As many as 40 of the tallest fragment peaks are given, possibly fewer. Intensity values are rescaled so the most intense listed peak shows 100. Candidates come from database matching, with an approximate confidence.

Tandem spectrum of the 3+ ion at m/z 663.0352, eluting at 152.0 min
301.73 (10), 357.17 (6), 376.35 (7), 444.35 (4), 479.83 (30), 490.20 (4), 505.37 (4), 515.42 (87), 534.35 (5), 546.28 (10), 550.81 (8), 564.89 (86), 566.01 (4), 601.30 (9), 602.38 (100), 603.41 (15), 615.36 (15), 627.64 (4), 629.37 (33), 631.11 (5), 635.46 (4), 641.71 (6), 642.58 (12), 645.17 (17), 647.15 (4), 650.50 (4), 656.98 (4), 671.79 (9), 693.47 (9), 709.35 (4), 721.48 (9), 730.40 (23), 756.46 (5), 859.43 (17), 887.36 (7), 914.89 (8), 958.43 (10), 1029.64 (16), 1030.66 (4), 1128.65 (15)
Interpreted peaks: 376.35 y1, 505.37 y2, 602.38 y3, 301.73 y3++, 730.40 y4, 859.43 y5, 550.81 y8++, 645.17 y10++, 642.58 b4, 756.46 b6, 887.36 b7, 444.35 b7++, 1128.65 b10, 564.89 b10++, 629.37 b11++, 693.47 b12++, 479.83 b8++ or y6++, 515.42 y7++ or b9++, 958.43 b8 or y6, 1029.64 y7 or b9, 603.41 y3 isotope
Ranking:
- [TMT6plex]-GEILGGMAAVEQPEK[TMT6plex] - confident
Modified residues: a TMT 6/10/11-plex tag on the N-terminus and a TMT 6/10/11-plex tag on K15
Mass error: -1.2 ppm
Matched intensity: 81%
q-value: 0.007

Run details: Proteolysis was carried out with trypsin. Setup: Orbitrap Fusion Lumos, CID. Fragment masses are of low resolution, good to about 0.5 m/z.